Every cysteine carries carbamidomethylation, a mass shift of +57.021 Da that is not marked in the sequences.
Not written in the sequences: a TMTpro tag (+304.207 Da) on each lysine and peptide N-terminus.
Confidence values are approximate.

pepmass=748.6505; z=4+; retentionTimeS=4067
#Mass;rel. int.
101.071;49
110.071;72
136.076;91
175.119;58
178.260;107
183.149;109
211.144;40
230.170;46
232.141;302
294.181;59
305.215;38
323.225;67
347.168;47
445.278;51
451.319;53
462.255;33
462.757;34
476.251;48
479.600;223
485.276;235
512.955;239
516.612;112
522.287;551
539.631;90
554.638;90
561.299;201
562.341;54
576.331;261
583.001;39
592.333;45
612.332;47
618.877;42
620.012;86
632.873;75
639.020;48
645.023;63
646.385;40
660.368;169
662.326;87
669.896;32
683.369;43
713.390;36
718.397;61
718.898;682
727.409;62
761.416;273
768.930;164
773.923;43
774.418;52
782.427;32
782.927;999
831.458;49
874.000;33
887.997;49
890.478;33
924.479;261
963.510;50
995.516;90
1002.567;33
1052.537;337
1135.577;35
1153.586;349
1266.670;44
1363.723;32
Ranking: {"YVAVM(+15.99)PPHIGDQPLTGAYTVTLDGR": 0.90}
Elemental formula: C128[13C]7H212N32[15N]2O40S
Theoretical neutral mass: 2990.5496 Da
Intensity explained: 31%
Source protein: Flavin reductase (NADPH) (Blvrb, Q923D2)
Residues: 146-170
Stretches of unproven order: Y1-Q12, T21-L22
What each peak is:
101.071: immonium Q
110.071: immonium H
136.076: immonium Y
175.119: y1
232.141: y2
305.215: cleaved tag
347.168: y3
561.299: y5
660.368: y6
761.416: y7
924.479: y8
995.516: y9
1052.537: y10
1135.577: y11-H2O
1153.586: y11
1266.670: y12
1363.723: y13

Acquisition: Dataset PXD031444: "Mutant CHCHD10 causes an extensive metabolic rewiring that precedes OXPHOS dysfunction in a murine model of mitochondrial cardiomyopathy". In terms of species, the sample is from Mus musculus. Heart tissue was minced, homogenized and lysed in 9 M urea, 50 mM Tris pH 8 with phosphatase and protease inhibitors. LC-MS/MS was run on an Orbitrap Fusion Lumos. Recorded for this sample: material: heart. Digestion was done with trypsin. The instrument in this experiment was Orbitrap Fusion Lumos; ions were fragmented by HCD.